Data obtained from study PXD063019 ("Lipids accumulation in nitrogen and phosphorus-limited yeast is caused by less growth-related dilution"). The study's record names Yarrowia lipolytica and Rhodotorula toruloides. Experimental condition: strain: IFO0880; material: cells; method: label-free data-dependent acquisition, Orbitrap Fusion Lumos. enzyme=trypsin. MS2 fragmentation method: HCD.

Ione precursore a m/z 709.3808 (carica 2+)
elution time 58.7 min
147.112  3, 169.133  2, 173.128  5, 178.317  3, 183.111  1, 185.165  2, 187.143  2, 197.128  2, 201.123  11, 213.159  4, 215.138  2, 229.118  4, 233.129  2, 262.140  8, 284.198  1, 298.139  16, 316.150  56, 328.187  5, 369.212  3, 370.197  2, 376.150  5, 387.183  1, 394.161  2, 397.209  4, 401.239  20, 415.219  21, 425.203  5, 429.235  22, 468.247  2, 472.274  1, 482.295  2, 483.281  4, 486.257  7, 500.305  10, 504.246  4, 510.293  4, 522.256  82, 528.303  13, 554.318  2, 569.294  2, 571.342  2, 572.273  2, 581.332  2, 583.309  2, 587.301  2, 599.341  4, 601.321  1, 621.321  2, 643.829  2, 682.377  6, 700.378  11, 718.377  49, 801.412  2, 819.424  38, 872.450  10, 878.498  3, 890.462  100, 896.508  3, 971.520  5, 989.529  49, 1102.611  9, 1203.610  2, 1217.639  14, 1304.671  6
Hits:
1. LSDLVATPVPYDK (confident)
Chemical formula: C65H104N14O21
Monoisotopic mass: 1416.7500 Da
Matched intensity: 92%
Cleavages seen: 12 of 12
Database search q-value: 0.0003
Stretches of unproven order: none
Fragment matches:
147.112  3 "y1", 169.133  2 "internal-PV-CO", 173.128  5 "a2", 178.317  3 "none", 183.111  1 "b2-H2O", 185.165  2 "internal-LV-CO", 187.143  2 "none", 197.128  2 "internal-PV", 201.123  11 "b2", 213.159  4 "internal-LV", 215.138  2 "none", 229.118  4 "internal-DL", 233.129  2 "none", 262.140  8 "y2", 284.198  1 "internal-LVA", 298.139  16 "b3-H2O", 316.150  56 "b3", 328.187  5 "internal-DLV", 369.212  3 "internal-VATP", 370.197  2 "none", 376.150  5 "internal-PYD", 387.183  1 "none", 394.161  2 "none", 397.209  4 "none", 401.239  20 "a4", 415.219  21 "internal-SDLV", 425.203  5 "y3", 429.235  22 "b4", 468.247  2 "none", 472.274  1 "none", 482.295  2 "none", 483.281  4 "none", 486.257  7 "none", 500.305  10 "a5", 504.246  4 "y4-H2O", 510.293  4 "b5-H2O", 522.256  82 "y4", 528.303  13 "b5", 554.318  2 "none", 569.294  2 "none", 571.342  2 "a6", 572.273  2 "internal-PVPYD", 581.332  2 "b6-H2O", 583.309  2 "none", 587.301  2 "none", 599.341  4 "b6", 601.321  1 "none", 621.321  2 "y5", 643.829  2 "y12-H2O²⁺", 682.377  6 "b7-H2O", 700.378  11 "none", 718.377  49 "y6", 801.412  2 "y7-H2O", 819.424  38 "y7", 872.450  10 "y8-H2O", 878.498  3 "b9-H2O", 890.462  100 "y8", 896.508  3 "b9", 971.520  5 "y9-H2O", 989.529  49 "y9", 1102.611  9 "y10", 1203.610  2 "none", 1217.639  14 "y11", 1304.671  6 "y12"